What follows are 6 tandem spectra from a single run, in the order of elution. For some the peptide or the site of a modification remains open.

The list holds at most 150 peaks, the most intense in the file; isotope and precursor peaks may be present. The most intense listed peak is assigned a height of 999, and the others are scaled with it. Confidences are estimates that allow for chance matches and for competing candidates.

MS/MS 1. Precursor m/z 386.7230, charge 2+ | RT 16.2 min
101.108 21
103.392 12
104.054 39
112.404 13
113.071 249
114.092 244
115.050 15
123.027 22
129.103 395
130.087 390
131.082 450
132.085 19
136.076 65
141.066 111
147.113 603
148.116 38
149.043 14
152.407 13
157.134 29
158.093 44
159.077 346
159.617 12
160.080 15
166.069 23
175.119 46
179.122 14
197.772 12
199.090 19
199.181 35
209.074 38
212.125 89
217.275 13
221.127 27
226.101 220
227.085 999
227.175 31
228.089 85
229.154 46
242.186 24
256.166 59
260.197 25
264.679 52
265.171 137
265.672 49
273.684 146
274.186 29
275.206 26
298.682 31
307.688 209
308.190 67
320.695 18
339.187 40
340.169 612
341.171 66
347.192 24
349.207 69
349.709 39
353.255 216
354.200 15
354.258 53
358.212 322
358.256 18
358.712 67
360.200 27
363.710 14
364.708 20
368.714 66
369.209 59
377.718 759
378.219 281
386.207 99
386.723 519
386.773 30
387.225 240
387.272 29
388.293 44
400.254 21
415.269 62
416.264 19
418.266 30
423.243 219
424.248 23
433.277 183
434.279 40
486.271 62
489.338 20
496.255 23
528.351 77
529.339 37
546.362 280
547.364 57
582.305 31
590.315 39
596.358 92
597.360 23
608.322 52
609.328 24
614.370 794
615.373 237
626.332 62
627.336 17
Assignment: not identified

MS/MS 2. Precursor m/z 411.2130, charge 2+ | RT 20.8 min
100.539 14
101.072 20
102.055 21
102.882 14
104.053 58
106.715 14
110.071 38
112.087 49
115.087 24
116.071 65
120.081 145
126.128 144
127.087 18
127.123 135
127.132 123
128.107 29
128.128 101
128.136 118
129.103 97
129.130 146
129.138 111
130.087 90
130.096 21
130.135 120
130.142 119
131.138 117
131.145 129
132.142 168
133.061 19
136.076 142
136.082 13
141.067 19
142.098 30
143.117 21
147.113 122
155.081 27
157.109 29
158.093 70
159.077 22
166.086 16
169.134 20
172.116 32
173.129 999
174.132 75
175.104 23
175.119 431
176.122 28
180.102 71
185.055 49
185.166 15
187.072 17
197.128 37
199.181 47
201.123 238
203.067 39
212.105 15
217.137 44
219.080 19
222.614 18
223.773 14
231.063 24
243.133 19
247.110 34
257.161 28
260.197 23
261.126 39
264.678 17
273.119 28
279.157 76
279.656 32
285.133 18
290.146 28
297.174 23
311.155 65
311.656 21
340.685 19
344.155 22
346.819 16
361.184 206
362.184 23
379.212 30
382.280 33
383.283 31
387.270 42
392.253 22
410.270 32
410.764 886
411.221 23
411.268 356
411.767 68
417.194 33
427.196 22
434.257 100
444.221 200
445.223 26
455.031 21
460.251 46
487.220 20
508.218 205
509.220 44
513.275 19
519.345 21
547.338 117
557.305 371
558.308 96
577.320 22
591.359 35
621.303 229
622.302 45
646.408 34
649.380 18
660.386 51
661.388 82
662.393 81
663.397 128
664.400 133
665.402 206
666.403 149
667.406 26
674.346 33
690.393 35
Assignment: SLLM[Oxidation]ADR
Est. probability: 0.95
Peaks accounted for:
104.053	M immonium
112.087	R-NH3 immonium
157.109	y1-H2O
158.093	y1-NH3
173.129	a2
174.132	a2 isotope
175.119	y1
176.122	y1 isotope
201.123	b2
273.119	y2-NH3
279.157	y5-CH4SO(2+)
279.656	y5-CH4SO(2+) isotope
290.146	y2
311.155	y5(2+)
311.656	y5(2+) isotope
344.155	y3-NH3
361.184	y3
362.184	y3 isotope
379.212	precursor-CH4SO(2+)
444.221	y4-CH4SO
445.223	y4-CH4SO isotope
508.218	y4
509.220	y4 isotope
557.305	y5-CH4SO
558.308	y5-CH4SO isotope
621.303	y5
622.302	y5 isotope

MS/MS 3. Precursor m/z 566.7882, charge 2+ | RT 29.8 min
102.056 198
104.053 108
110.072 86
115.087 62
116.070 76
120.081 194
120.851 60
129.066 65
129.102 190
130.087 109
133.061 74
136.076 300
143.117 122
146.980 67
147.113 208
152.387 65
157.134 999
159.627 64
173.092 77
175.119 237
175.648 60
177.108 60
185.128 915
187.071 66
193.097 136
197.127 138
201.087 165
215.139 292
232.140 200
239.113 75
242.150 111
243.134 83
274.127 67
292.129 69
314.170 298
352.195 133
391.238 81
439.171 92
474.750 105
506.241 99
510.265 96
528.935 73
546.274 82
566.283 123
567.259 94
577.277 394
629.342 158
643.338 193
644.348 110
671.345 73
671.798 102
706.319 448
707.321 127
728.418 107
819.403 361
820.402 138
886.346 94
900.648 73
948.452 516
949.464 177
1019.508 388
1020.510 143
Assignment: IAEIEAEMAR
Est. probability: 0.95
Peaks accounted for:
102.056	E immonium
104.053	M immonium
157.134	a2
173.092	internal AE-CO
175.119	y1
185.128	b2
201.087	internal AE
215.139	internal EI-CO
243.134	internal EI
314.170	b3
506.241	y4
577.277	y5
706.319	y6
707.321	y6 isotope
819.403	y7
820.402	y7 isotope
948.452	y8
949.464	y8 isotope

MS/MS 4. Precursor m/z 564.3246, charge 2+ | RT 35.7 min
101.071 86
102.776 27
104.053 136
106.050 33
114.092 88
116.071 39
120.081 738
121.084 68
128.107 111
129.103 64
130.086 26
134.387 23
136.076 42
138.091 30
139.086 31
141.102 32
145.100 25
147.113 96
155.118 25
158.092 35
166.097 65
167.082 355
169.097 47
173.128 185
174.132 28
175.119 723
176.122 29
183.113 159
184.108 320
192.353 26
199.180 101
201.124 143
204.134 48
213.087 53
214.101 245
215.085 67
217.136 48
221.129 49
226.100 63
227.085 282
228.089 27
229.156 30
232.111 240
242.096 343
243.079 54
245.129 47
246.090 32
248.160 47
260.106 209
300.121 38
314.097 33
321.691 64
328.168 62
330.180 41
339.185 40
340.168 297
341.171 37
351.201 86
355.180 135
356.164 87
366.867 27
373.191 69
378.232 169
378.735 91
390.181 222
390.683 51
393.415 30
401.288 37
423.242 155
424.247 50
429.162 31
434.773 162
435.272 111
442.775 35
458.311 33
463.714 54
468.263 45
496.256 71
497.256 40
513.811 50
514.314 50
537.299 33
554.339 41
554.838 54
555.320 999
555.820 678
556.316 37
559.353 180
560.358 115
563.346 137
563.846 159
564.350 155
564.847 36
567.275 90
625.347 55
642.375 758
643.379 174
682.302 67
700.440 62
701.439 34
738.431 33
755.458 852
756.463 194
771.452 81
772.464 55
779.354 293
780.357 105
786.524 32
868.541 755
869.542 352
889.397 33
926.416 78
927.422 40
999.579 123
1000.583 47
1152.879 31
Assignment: no confident match

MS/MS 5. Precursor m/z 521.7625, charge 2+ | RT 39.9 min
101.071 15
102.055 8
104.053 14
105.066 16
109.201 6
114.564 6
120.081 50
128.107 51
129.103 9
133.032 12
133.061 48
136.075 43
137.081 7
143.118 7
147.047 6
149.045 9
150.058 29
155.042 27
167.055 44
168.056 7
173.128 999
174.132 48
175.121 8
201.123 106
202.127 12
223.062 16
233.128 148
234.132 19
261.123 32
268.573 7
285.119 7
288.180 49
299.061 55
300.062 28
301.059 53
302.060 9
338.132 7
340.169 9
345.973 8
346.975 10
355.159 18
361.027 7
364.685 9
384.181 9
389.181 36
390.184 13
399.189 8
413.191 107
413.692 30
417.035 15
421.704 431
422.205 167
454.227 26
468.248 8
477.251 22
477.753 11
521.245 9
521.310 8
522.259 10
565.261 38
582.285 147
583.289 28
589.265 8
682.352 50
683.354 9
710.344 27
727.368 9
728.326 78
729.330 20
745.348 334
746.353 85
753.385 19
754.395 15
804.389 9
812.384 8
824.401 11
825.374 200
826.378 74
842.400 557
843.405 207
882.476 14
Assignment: no peptide assigned

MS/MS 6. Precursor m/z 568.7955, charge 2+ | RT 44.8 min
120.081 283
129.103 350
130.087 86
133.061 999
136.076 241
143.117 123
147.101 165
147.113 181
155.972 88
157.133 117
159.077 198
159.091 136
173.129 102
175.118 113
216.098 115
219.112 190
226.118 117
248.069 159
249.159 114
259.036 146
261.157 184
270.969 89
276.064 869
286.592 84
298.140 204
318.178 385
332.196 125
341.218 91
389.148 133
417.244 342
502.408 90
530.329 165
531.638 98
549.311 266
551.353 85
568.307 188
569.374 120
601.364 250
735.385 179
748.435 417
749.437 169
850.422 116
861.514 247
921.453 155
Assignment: DC[Carbamidomethyl]LFAIVGNK
Est. probability: 0.90
Peaks accounted for:
120.081	F immonium
129.103	y1-H2O
130.087	y1-NH3
147.113	y1
219.112	internal FA
248.069	a2
261.157	y2
276.064	b2
318.178	y3
332.196	internal LFA
341.218	internal AIVG
389.148	b3
417.244	y4
530.329	y5
601.364	y6
748.435	y7
749.437	y7 isotope
861.514	y8

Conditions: The sample comes from Homo sapiens. The proteins had been digested by trypsin. Run on Q Exactive HF, fragmented with HCD.